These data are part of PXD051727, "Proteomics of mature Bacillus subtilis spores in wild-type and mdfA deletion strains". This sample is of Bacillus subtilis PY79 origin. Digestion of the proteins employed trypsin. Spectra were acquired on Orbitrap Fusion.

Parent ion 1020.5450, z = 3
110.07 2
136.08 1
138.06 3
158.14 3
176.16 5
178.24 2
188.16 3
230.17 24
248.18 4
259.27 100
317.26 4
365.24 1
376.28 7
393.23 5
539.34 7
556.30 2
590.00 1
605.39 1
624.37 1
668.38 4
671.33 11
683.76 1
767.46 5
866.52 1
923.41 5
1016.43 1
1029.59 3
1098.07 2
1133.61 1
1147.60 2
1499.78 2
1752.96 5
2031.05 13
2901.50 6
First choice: (tmt)-YYDHDK(tmt)K(tmt)DYDYVVEYK(tmt) [99%]
Calculated monoisotopic mass: 3058.6099 Da
Precursor error: +1.1 ppm
Explained intensity: 40%
Cleavages seen: 11 of 15
Taxon: Bacillus subtilis
Measured neutral mass: 3058.613 Da
Order not fixed by the main ion series: H4-D5, K6-D8, Y9-D10
Labelled peaks: 230.17 cleaved tag, 2031.05 b10, 671.33 b3, 376.28 y1, 539.34 y2, 1752.96 b8, 393.23 b1, 923.41 b5, 767.46 y4, 668.38 y3, 1029.59 y6, 110.07 H immonium, 556.30 b2, 866.52 y5, 136.08 Y immonium, 365.24 a1